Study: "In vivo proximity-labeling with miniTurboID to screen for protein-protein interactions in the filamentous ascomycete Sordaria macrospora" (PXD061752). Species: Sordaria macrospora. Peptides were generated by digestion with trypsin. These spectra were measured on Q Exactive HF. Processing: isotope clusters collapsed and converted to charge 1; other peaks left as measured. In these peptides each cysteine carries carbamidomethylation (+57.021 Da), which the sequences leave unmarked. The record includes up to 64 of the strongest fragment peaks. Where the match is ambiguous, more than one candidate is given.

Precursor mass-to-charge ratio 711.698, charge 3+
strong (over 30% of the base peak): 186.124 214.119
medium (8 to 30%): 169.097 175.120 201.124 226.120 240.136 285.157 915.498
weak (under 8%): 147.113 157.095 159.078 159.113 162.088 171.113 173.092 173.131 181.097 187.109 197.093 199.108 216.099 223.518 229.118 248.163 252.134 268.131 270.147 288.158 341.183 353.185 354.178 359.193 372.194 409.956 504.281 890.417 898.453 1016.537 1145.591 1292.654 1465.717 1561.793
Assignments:
147.113	y1
159.078	int. AS
159.113	int. SV-CO
169.097	int. SV-H2O
171.113	int. VA
173.092	int. TA
173.131	int. VT-CO
181.097	int. TP-H2O
186.124	a2
187.109	int. SV
197.093	b2-NH3
199.108	int. TP
201.124	int. VT
214.119	b2
216.099	int. QS
226.120	int. PQ
252.134	int. PTA-H2O
268.131	b3-NH3
270.147	int. PTA
285.157	b3
288.158	int. SVT
354.178	b4-H2O
359.193	int. ASVT
372.194	b4
504.281	y4
915.498	y8
1016.537	y9
1145.591	y10
1292.654	y11
1561.793	y14
Possible peptides:
* NVASVTPTAFETPQSVDNKK, confident
Calculated mass: 2132.0750 Da; Cleavages seen: 10 of 19; Protein: Dolichyl-phosphate-mannose--protein mannosyltransferase (SMACR_02375, A0A8S8ZR10); Location: 28-47; Protein's organism: Sordaria macrospora; Observed mass: 2132.072 Da; Order not shown by the fragments: N1-V2, V5-T6, P7-A9, P13-V16, D17-K19